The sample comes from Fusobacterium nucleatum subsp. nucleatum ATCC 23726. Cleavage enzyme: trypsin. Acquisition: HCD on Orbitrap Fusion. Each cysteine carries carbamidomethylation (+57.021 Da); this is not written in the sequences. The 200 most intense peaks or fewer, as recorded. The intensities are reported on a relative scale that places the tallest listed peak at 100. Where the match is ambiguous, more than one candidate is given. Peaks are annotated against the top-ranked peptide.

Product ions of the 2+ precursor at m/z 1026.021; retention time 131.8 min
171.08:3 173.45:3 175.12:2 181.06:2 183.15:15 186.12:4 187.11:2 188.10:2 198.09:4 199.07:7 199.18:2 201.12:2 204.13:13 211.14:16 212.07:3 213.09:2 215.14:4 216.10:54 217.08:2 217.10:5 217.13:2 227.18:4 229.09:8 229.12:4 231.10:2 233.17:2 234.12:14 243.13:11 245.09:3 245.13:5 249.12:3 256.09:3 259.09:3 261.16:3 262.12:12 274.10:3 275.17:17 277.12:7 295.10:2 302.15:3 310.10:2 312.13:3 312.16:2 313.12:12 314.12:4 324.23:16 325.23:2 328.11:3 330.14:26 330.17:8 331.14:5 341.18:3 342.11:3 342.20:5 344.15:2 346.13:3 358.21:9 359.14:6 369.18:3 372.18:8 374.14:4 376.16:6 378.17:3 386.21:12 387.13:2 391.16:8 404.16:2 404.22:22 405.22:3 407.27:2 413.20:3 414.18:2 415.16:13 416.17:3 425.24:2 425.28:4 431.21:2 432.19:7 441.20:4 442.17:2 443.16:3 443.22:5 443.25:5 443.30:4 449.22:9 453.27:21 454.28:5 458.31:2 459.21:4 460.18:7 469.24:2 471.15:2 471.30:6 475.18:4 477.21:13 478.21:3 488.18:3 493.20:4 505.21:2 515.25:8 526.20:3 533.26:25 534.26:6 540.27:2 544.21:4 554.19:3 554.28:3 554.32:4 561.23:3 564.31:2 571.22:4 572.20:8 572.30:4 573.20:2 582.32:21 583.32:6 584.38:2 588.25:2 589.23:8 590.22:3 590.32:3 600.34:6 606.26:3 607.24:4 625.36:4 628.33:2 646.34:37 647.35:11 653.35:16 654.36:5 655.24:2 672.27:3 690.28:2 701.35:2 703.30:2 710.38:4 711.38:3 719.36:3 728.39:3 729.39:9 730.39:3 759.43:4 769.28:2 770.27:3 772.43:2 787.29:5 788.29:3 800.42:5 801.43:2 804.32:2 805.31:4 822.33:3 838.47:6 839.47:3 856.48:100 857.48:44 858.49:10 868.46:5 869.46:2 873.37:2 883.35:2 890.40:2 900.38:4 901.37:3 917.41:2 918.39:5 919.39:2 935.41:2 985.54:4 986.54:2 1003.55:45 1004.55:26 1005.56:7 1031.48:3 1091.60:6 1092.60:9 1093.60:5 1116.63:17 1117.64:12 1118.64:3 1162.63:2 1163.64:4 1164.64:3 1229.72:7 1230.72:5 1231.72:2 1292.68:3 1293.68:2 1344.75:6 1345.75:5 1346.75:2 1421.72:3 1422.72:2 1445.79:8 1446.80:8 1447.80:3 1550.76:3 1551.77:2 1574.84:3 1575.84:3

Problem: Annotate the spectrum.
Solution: 204.13 [y2+ +GK], 275.17 [y3+ +A], 404.22 [y4+ +E], 533.26 [y5+ +E], 646.34 [y6+ +L], 759.43 [y7+ +I], 856.48 [y8+ +P], 1003.55 [y9+ +F], 1116.63 [y10+ +L], 1229.72 [y11+ +L], 1344.75 [y12+ +D], 1445.79 [y13+ +T], 1574.84 [y14+ +E], 216.10 [b2+ +TN], 330.14 [b3+ +N], 477.21 [b4+ +F], 606.26 [b5+ +E], 822.33 [b7+ +TD], 935.41 [b8+ +L], 186.12 [y2-H2O+], 187.11 [y2-NH3+], 386.21 [y4-H2O+], 515.25 [y5-H2O+], 628.33 [y6-H2O+], 838.47 [y8-H2O+], 985.54 [y9-H2O+], 198.09 [b2-H2O+], 199.07 [b2-NH3+], 312.13 [b3-H2O+], 313.12 [b3-NH3+], 460.18 [b4-NH3+], 588.25 [b5-H2O+], 589.23 [b5-NH3+], 690.28 [b6-NH3+], 804.32 [b7-H2O+], 805.31 [b7-NH3+], 917.41 [b8-H2O+], 918.39 [b8-NH3+], 1031.48 [b9-NH3+], 188.10 [a2+], 302.15 [a3+], 449.22 [a4+], 183.15 [int(PI-CO)], 199.18 [int(LL-CO)], 201.12 [int(DL-CO)], 211.14 [int(PI)], 213.09 [int(ET-H2O)], 215.14 [int(LE-CO)], 217.08 [int(TD)], 217.13 [int(FP-CO)], 227.18 [int(LL)], 229.09 [int(NN)], 229.12 [int(DL)], 231.10 [int(ET)], 233.17 [int(LF-CO)], 234.12 [int(NF-CO)], 243.13 [int(LE)], 245.13 [int(FP)], 249.12 [int(FE-CO)], 259.09 [int(EE)], 261.16 [int(LF)], 262.12 [int(NF)], 277.12 [int(FE)], 312.16 [int(TDL-H2O)], 324.23 [int(PIL)], 328.11 [int(ETD-H2O)], 330.17 [int(TDL)], 342.20 [int(DLL)], 346.13 [int(ETD)], 358.21 [int(LFP)], 372.18 [int(LEE)], 376.16 [int(NNF)], 378.17 [int(FET)], 391.16 [int(NFE)], 443.22 [int(LEEA)], 443.25 [int(TDLL)], 453.27 [int(PILE)], 459.21 [int(ETDL)], 471.30 [int(LLFP)], 493.20 [int(FETD)], 505.21 [int(NNFE)], 582.32 [int(PILEE)], 653.35 [int(PILEEA)], 217.10 [b2+ M+1], 314.12 [b3-NH3+ M+1], 325.23 [int(PIL) M+1], 331.14 [b3+ M+1], 405.22 [y4+ M+1], 454.28 [int(PILE) M+1], 478.21 [b4+ M+1], 534.26 [y5+ M+1], 583.32 [int(PILEE) M+1], 647.35 [y6+ M+1], 654.36 [int(PILEEA) M+1], 839.47 [y8-H2O+ M+1], 857.48 [y8+ M+1], 858.49 [y8+ M+2], 919.39 [b8-NH3+ M+1], 986.54 [y9-H2O+ M+1], 1004.55 [y9+ M+1], 1005.56 [y9+ M+2], 1117.64 [y10+ M+1], 1118.64 [y10+ M+2], 1230.72 [y11+ M+1], 1231.72 [y11+ M+2], 1345.75 [y12+ M+1], 1346.75 [y12+ M+2], 1446.80 [y13+ M+1], 1447.80 [y13+ M+2], 1575.84 [y14+ M+1]

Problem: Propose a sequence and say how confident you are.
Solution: TNNFETDLLFPILEEAGK - high, 99%

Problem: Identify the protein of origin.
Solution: Alanine--tRNA ligase (alaS, Q8RFJ8), residues 239 to 256.

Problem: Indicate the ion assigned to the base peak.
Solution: Assignment for m/z 856.48: y8+, i.e. the last 8 residues (PILEEAGK), charge 1+.